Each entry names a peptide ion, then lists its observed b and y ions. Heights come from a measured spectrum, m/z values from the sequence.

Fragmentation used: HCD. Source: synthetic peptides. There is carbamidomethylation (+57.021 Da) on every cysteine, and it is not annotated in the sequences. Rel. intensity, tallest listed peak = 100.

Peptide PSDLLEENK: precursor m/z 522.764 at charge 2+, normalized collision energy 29
BEGIN PEAKS
peak 147.113 16 [y1+]
peak 185.092 27 [b2+]
peak 261.156 29 [y2+]
peak 300.119 35 [b3+]
peak 390.198 13 [y3+]
peak 413.203 22 [b4+]
peak 519.241 25 [y4+]
peak 526.287 10 [b5+]
peak 632.325 35 [y5+]
peak 655.330 9 [b6+]
peak 745.409 20 [y6+]
peak 784.372 6 [b7+]
peak 860.436 48 [y7+]
peak 947.468 100 [y8+]
END PEAKS

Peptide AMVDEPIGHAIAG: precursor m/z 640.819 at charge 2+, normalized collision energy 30
BEGIN PEAKS
peak 147.076 24 [y2+]
peak 203.085 100 [b2+]
peak 302.153 16 [b3+]
peak 368.211 3 [y8++]
peak 417.180 13 [b4+]
peak 468.257 9 [y5+]
peak 475.724 6 [b9++]
peak 511.242 5 [b10++]
peak 525.278 16 [y6+]
peak 546.223 9 [b5+]
peak 605.300 5 [y12++]
peak 638.362 4 [y7+]
peak 735.415 71 [y8+]
peak 864.457 15 [y9+]
peak 950.440 4 [b9+]
peak 979.484 44 [y10+]
peak 1021.477 16 [b10+]
peak 1078.553 30 [y11+]
peak 1134.561 13 [b11+]
END PEAKS

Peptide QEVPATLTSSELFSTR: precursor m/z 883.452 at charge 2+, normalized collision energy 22
BEGIN PEAKS
peak 258.108 40 [b2+]
peak 357.177 100 [b3+]
peak 363.199 13 [y3+]
peak 705.367 87 [y13++]
peak 754.901 27 [y14++]
peak 926.458 13 [y8+]
peak 1027.505 33 [y9+]
peak 1140.589 20 [y10+]
peak 1241.637 7 [y11+]
peak 1409.727 100 [y13+]
peak 1508.796 7 [y14+]
END PEAKS

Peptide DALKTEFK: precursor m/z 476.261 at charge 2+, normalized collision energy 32
BEGIN PEAKS
peak 147.113 54 [y1+]
peak 187.071 60 [b2+]
peak 294.181 100 [y2+]
peak 300.155 11 [b3+]
peak 326.687 11 [y5++]
peak 383.229 34 [y6++]
peak 418.747 35 [y7++]
peak 423.224 10 [y3+]
peak 428.250 5 [b4+]
peak 524.271 68 [y4+]
peak 529.298 8 [b5+]
peak 652.366 66 [y5+]
peak 658.341 17 [b6+]
peak 765.451 33 [y6+]
peak 805.409 3 [b7+]
peak 836.488 2 [y7+]
END PEAKS

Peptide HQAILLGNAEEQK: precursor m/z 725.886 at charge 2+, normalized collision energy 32
BEGIN PEAKS
peak 147.113 12 [y1+]
peak 266.125 100 [b2+]
peak 275.171 17 [y2+]
peak 337.162 35 [b3+]
peak 404.214 13 [y3+]
peak 424.243 4 [b8++]
peak 450.246 37 [b4+]
peak 459.761 7 [b9++]
peak 533.257 12 [y4+]
peak 563.330 28 [b5+]
peak 604.294 13 [y5+]
peak 657.357 3 [y12++]
peak 676.414 24 [b6+]
peak 718.337 10 [y6+]
peak 733.436 5 [b7+]
peak 775.358 58 [y7+]
peak 847.478 7 [b8+]
peak 888.442 39 [y8+]
peak 918.516 6 [b9+]
peak 1001.526 51 [y9+]
peak 1047.558 11 [b10+]
peak 1114.610 31 [y10+]
peak 1176.601 14 [b11+]
peak 1185.647 86 [y11+]
peak 1304.659 6 [b12+]
peak 1313.706 18 [y12+]
END PEAKS

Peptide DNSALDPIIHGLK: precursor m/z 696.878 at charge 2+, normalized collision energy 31
BEGIN PEAKS
peak 147.113 12 [y1+]
peak 230.077 33 [b2+]
peak 260.197 7 [y2+]
peak 317.109 24 [b3+]
peak 317.218 14 [y3+]
peak 388.146 13 [b4+]
peak 389.253 11 [y7++]
peak 446.766 2 [y8++]
peak 454.277 32 [y4+]
peak 501.230 4 [b5+]
peak 503.308 2 [y9++]
peak 567.361 14 [y5+]
peak 582.343 4 [y11++]
peak 616.257 4 [b6+]
peak 680.445 3 [y6+]
peak 777.498 100 [y7+]
peak 826.394 2 [b8+]
peak 892.525 50 [y8+]
peak 939.478 2 [b9+]
peak 1005.609 39 [y9+]
peak 1076.646 16 [y10+]
peak 1163.678 14 [y11+]
END PEAKS

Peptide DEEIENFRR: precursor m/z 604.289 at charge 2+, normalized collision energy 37
BEGIN PEAKS
peak 175.119 66 [y1+]
peak 245.077 100 [b2+]
peak 296.669 39 [y4++]
peak 331.220 3 [y2+]
peak 361.191 8 [y5++]
peak 374.119 62 [b3+]
peak 417.733 48 [y6++]
peak 478.288 3 [y3+]
peak 482.254 37 [y7++]
peak 487.203 6 [b4+]
peak 546.775 89 [y8++]
peak 592.331 9 [y4+]
peak 616.246 2 [b5+]
peak 721.374 12 [y5+]
peak 834.458 5 [y6+]
peak 963.501 3 [y7+]
peak 1033.458 6 [b8+]
END PEAKS

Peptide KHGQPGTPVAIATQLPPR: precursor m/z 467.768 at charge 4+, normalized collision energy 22
BEGIN PEAKS
peak 175.119 6 [y1+]
peak 185.116 12 [y3++]
peak 241.658 3 [y4++]
peak 272.172 6 [y2+]
peak 303.161 3 [b6++]
peak 353.685 23 [b7++]
peak 356.211 11 [y6++]
peak 362.873 2 [b11+++]
peak 369.224 100 [y3+]
peak 386.552 7 [b12+++]
peak 420.235 11 [b13+++]
peak 451.241 5 [b4+]
peak 451.746 7 [b9++]
peak 482.309 47 [y4+]
peak 487.264 57 [b10++]
peak 543.806 46 [b11++]
peak 579.325 52 [b12++]
peak 610.367 21 [y5+]
peak 629.849 12 [b13++]
peak 632.375 2 [y12++]
peak 693.878 27 [b14++]
peak 706.363 10 [b7+]
peak 711.415 10 [y6+]
peak 750.420 2 [b15++]
peak 782.452 5 [y7+]
peak 973.521 5 [b10+]
END PEAKS

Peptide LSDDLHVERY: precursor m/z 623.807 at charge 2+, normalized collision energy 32
BEGIN PEAKS
peak 182.081 8 [y1+]
peak 201.123 21 [b2+]
peak 316.150 5 [b3+]
peak 338.182 18 [y2+]
peak 352.180 42 [y5++]
peak 408.722 16 [y6++]
peak 431.177 32 [b4+]
peak 466.235 13 [y7++]
peak 467.225 32 [y3+]
peak 523.749 14 [y8++]
peak 533.270 6 [b9++]
peak 544.261 3 [b5+]
peak 566.293 74 [y4+]
peak 567.265 61 [y9++]
peak 681.320 14 [b6+]
peak 703.352 100 [y5+]
peak 780.389 3 [b7+]
peak 816.436 39 [y6+]
peak 909.431 5 [b8+]
peak 931.463 21 [y7+]
peak 1046.490 40 [y8+]
peak 1133.522 43 [y9+]
END PEAKS